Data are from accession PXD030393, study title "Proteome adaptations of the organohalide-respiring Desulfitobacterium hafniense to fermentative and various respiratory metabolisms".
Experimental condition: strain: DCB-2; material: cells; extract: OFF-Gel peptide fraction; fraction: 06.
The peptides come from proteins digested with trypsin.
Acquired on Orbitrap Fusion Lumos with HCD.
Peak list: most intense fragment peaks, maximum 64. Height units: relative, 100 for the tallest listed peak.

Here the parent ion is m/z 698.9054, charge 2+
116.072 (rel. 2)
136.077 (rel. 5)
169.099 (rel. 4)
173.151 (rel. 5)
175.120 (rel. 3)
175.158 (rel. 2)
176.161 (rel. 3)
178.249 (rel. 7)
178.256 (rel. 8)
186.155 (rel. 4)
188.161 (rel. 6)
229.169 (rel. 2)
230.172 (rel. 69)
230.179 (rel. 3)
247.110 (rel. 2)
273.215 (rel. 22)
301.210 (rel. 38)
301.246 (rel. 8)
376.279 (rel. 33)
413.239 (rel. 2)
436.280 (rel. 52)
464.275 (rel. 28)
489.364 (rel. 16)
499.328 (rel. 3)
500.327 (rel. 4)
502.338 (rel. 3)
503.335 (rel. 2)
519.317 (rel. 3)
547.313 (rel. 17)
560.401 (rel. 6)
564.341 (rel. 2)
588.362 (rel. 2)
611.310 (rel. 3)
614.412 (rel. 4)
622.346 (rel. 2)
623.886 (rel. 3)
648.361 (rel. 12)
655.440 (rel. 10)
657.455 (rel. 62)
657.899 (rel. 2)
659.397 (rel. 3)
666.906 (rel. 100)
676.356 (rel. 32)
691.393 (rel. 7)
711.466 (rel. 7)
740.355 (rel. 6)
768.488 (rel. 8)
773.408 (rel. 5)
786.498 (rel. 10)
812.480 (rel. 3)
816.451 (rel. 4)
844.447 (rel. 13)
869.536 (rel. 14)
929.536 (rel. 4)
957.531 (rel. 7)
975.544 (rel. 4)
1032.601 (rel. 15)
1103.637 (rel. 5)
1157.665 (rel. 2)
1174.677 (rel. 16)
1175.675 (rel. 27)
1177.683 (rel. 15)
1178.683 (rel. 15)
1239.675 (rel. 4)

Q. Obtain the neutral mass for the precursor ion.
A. Take the m/z, subtract 1.00728, multiply what remains by 2, and you get 1395.796 Da.

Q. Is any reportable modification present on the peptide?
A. Yes, report a TMT 6/10/11-plex tag on the N-terminus, oxidation on M3 and a TMT 6/10/11-plex tag on K8.

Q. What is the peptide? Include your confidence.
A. (+229.16)-AYM(+15.99)EPALK(+229.16), probability 0.99

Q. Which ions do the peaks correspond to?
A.
mz,ion
666.906,parent-CH4SO^2+
230.172,cleaved tag
657.455,y4
436.280,a2
301.210,b1
376.279,y1
676.356,b4-CH4SO
464.275,b2
273.215,a1
547.313,b3-CH4SO
489.364,y2
1032.601,y7-CH4SO
869.536,y6-CH4SO
844.447,b6-CH4SO
786.498,y5
768.488,y5-H2O
957.531,b7-CH4SO
560.401,y3
740.355,b4
773.408,b5-CH4SO
136.077,immonium Y
611.310,b3

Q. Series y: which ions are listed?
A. y1, y2, y3, y4 and y5.

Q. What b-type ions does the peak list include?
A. b1, b2, b3 and b4.